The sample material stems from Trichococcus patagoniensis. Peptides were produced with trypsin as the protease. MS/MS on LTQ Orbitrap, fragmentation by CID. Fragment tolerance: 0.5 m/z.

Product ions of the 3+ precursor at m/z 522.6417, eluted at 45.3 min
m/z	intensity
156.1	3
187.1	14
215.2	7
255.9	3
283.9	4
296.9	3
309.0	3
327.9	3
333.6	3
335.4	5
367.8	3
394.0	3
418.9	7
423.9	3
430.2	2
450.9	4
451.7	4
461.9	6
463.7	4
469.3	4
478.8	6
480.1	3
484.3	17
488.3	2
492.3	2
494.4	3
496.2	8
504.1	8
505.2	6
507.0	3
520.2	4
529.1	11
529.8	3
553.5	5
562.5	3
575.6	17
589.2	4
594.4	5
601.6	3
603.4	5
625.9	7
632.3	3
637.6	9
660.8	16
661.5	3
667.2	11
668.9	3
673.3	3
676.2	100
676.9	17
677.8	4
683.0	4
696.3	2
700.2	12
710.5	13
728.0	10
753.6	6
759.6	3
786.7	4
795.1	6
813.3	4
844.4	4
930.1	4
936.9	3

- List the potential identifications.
  1) DVTERVLSHLLGVK, probability 99%

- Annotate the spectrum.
  y12²⁺ 676.2
b10²⁺ 575.6
y13³⁺ 484.3
b12²⁺ 660.8
a2 187.1
b13²⁺ 710.5
b6 700.2
y5 529.1
y11²⁺ 625.9
b2 215.2
y7 753.6
b7 813.3